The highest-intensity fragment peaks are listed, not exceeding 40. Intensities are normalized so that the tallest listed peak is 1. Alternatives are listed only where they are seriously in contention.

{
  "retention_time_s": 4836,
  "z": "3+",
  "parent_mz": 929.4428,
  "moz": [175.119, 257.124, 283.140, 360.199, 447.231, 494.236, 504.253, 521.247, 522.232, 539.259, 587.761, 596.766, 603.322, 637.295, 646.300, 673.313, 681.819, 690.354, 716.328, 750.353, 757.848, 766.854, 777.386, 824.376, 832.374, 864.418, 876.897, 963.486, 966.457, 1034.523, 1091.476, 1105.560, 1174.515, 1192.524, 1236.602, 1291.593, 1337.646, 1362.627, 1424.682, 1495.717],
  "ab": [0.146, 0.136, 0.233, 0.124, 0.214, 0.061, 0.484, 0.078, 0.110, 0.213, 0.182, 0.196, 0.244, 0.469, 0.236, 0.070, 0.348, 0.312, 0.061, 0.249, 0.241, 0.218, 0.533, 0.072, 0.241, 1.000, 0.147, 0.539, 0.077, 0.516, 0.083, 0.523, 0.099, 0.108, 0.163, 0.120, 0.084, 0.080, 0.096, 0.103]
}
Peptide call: QQPANPNPDETVASTMAAVSSSVGSGQR
Estimated probability: 0.99
Modifications: none
Elemental formula: C112H184N36O45S
Theoretical neutral mass: 2785.2937 Da
Explained intensity: 72%
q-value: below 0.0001
Organism: Cricetulus griseus
Precursor neutral mass: 2785.307 Da
Assigned peaks: [(864.418, "y9"), (963.486, "y10"), (777.386, "y8"), (1105.560, "y12"), (1034.523, "y11"), (504.253, "y5"), (690.354, "y7"), (750.353, "b7"), (603.322, "y6"), (283.140, "internal PAN"), (447.231, "y4"), (539.259, "b5"), (1236.602, "y13"), (175.119, "y1"), (257.124, "b2"), (360.199, "y3"), (1291.593, "b12"), (522.232, "b5-17"), (1192.524, "b11"), (1495.717, "y16"), (1174.515, "b11-18"), (1424.682, "y15"), (1337.646, "y14"), (1091.476, "b10"), (1362.627, "b13"), (521.247, "b5-18"), (494.236, "internal PANPN")]

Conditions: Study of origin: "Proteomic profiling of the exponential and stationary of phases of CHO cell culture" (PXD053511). Organism(s): Cricetulus griseus. Recorded for this sample: strain: CHO-K1GS (non-antibody producing); material: cell pellet; medium: CD FortiCHO with 4 mM L-glutamine; treatment: cycloheximide before harvest; dose: 100 µg/ml for 5 min; time: 96 h (exponential phase). Digestion enzyme: trypsin. Spectra were acquired by HCD fragmentation; the instrument was Orbitrap Eclipse.